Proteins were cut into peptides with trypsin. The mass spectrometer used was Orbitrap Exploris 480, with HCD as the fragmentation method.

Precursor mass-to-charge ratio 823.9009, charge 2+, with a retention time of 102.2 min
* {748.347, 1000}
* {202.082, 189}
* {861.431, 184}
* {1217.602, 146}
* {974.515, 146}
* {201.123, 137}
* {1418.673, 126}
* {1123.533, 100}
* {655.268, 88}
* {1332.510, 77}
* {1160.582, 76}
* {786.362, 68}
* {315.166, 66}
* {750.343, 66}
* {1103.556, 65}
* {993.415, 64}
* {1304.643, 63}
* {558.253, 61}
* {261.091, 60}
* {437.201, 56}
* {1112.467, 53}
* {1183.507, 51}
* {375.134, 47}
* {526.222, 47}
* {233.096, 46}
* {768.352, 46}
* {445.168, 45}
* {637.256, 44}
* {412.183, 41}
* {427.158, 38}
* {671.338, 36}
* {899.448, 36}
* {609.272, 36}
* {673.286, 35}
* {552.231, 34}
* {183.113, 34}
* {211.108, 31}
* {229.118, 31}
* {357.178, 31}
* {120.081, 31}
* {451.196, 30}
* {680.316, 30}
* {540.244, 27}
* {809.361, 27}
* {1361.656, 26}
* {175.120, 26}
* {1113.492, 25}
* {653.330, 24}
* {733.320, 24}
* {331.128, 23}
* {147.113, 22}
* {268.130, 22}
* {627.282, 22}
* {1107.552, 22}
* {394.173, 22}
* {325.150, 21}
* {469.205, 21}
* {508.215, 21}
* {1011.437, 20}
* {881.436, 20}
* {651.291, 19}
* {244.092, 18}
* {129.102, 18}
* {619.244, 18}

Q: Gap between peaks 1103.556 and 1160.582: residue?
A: The gap equals 57.026 and corresponds to glycine (G), which has a residue mass of 57.021.

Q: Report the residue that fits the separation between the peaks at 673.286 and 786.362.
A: Gap 113.076: leucine or isoleucine (L/I), residue mass 113.084.

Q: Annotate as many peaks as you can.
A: {"y1+": 175.120, "y3+": 437.201, "y4+": 552.231, "y5+": 651.291, "y6+": 748.347, "y7+": 861.431, "y8+": 974.515, "y9+": 1103.556, "y10+": 1160.582, "y11+": 1217.602, "y12+": 1304.643, "y13+": 1361.656, "y14+": 1418.673, "b2+": 229.118, "b8+": 673.286, "b9+": 786.362, "b10+": 899.448, "b2-H2O+": 211.108, "b3-H2O+": 268.130, "b4-H2O+": 325.150, "b5-H2O+": 412.183, "b6-H2O+": 469.205, "b7-H2O+": 526.222, "b8-H2O+": 655.268, "b9-H2O+": 768.352, "b10-H2O+": 881.436, "a2+": 201.123, "internal GGS": 202.082, "internal GGE": 244.092, "internal GGEL": 357.178}

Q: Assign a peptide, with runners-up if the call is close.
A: {"EVGGSGGELIPVDC(mmts)LR": "99%"}